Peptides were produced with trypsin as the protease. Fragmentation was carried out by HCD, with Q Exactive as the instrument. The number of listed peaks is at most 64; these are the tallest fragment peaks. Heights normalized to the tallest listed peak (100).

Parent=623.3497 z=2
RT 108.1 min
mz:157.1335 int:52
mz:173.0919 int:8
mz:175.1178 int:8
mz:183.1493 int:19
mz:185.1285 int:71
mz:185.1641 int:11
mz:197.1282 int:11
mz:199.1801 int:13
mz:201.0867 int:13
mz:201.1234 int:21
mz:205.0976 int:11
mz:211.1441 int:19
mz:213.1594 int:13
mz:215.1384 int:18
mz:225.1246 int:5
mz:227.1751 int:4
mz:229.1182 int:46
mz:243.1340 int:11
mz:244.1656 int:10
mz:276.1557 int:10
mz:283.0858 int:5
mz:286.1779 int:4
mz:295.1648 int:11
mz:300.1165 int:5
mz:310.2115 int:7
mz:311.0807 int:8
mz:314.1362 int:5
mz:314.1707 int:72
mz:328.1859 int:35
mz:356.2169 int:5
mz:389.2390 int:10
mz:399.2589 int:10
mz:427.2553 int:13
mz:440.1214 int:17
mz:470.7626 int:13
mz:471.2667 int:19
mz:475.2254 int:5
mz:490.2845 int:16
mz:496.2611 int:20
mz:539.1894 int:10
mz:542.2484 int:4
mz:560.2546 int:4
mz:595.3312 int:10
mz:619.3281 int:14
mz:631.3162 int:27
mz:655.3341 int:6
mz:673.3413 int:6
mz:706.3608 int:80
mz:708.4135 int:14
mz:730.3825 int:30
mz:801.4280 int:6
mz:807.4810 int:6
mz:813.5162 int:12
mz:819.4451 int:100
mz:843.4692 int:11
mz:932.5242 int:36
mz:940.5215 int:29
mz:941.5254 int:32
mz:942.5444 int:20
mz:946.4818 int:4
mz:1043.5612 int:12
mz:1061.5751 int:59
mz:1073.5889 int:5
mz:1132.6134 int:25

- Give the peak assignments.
  157.1335 = a2, 173.0919 = int(AE-28), 185.1285 = b2, 197.1282 = int(TL-18), 199.1801 = int(IL-28), 201.0867 = int(AE), 201.1234 = int(LS), 215.1384 = int(TL), 225.1246 = int(EI-18), 227.1751 = int(IL), 243.1340 = int(EI), 276.1557 = y2, 286.1779 = a3, 314.1707 = b3, 356.2169 = int(EIL), 389.2390 = y3, 399.2589 = a4, 427.2553 = b4, 490.2845 = y4, 619.3281 = y5, 706.3608 = y6, 801.4280 = y7-18, 819.4451 = y7, 932.5242 = y8, 1043.5612 = y9-18, 1061.5751 = y9, 1132.6134 = y10

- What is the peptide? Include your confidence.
    LAEILSETLEK (very strong)
Probably co-isolated: FGVPLVGVNEGR, 2+, precursor 622.34. Ions: 175.1178 = y1, 205.0976 = b2, 475.2254 = y4, 631.3162 = y6, 730.3825 = y7, 843.4692 = y8, 940.5215 = y9